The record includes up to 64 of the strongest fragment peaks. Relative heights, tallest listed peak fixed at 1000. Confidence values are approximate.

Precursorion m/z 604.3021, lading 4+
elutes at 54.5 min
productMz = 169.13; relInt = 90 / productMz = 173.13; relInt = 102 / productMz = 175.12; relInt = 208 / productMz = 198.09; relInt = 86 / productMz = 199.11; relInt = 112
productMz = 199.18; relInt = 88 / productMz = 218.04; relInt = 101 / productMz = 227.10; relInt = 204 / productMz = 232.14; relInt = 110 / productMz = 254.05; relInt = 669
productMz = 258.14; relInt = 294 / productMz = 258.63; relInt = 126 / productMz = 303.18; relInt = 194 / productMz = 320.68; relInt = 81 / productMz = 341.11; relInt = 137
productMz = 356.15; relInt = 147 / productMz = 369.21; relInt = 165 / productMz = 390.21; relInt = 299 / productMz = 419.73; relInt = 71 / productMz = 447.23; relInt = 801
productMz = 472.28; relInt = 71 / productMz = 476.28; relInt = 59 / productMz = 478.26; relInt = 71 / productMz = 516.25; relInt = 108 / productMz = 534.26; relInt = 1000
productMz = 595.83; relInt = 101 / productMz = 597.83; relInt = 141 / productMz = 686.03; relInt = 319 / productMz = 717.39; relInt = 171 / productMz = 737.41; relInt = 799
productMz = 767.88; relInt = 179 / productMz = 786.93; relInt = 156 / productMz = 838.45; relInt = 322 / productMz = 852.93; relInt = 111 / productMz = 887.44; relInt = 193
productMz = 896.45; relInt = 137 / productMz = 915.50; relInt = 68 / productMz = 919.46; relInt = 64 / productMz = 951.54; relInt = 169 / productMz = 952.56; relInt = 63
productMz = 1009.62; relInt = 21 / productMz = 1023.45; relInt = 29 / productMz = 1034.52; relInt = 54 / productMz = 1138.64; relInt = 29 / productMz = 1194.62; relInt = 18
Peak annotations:
- y1 +R, 175.12
- y2 +G, 232.14
- y3 +A, 303.18
- y4 +S, 390.21
- y5 +G, 447.23
- y6 +S, 534.26
- y11, 919.46
- y17++, 786.93
- y19++ +EK, 915.50
- y21+++ +PE, 686.03
- y6-H2O, 516.25
- y6-H2O++, 258.63
- b4-H2O, 341.11
- b15-H2O++, 767.88
- b17-H2O++, 852.93
- b18-H2O++, 896.45
- internal-PE-CO, 199.11
- internal-PE, 227.10
- internal-EK, 258.14
- internal-PEE, 356.15
ID: EGGDPEEKGVDRLLGLGSASGSAGR
Est. probability: 90%
Modifications: none
Error: -1.7 ppm
Intensity explained: 56%
Backbone bonds with an ion: 10 of 24
Organism: Mus musculus
Neutral mass: 2413.179 Da

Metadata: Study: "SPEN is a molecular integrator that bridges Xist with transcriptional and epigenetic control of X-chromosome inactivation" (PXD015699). The sample was taken from Mus musculus. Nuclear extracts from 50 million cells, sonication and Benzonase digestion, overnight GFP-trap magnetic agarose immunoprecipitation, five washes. Experimental condition: material: nuclear extract; extract: GFP-trap immunoprecipitate. The proteins were cleaved with trypsin. Instrument used: Q Exactive HF-X. Fragmentation used: HCD.